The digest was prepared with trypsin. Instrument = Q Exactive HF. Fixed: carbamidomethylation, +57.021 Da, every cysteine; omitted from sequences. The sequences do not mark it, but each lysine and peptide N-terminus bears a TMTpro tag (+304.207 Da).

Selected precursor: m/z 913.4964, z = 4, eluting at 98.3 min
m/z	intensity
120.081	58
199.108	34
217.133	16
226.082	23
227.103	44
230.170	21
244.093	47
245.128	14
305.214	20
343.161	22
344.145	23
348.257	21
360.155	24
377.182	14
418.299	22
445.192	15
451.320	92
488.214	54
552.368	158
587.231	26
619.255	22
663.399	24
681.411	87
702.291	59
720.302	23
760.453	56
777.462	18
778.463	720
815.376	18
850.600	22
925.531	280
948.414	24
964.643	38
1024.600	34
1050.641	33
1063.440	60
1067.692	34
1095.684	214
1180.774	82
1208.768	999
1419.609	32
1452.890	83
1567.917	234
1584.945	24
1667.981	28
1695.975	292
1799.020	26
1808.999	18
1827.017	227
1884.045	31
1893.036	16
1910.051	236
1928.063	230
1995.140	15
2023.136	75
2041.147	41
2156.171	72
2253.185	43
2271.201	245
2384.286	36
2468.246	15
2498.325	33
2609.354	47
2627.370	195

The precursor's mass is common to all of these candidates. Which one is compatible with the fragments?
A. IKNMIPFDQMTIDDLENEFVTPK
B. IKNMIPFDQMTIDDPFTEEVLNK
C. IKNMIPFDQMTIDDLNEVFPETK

IKNMIPFDQMTIDDLNEVFPETK, candidate C.

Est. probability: 0.99
Annotated peaks: 120.081 -> immonium F | 199.108 -> internal-PE-CO | 217.133 -> internal-PF-CO | 227.103 -> internal-PE | 244.093 -> internal-DQ | 245.128 -> internal-PF | 305.214 -> whole tag | 343.161 -> internal-DLN | 344.145 -> internal-IDD | 360.155 -> internal-PFD | 418.299 -> b1 | 445.192 -> internal-TIDD | 451.320 -> y1 | 488.214 -> internal-PFDQ | 552.368 -> y2 | 619.255 -> internal-PFDQM | 663.399 -> y3-H2O | 681.411 -> y3 | 720.302 -> internal-PFDQMT | 760.453 -> y4-H2O | 778.463 -> y4 | 850.600 -> b2 | 925.531 -> y5 | 964.643 -> b3 | 1024.600 -> y6 | 1067.692 -> a4 | 1095.684 -> b4 | 1180.774 -> a5 | 1208.768 -> b5 | 1452.890 -> b7 | 1567.917 -> b8 | 1667.981 -> a9 | 1695.975 -> b9 | 1799.020 -> a10 | 1808.999 -> b10-H2O | 1827.017 -> b10 | 1910.051 -> b11-H2O | 1928.063 -> b11 | 2023.136 -> b12-H2O | 2041.147 -> b12 | 2156.171 -> b13 | 2253.185 -> b14-H2O | 2271.201 -> b14 | 2384.286 -> b15 | 2498.325 -> b16 | 2609.354 -> b17-H2O | 2627.370 -> b17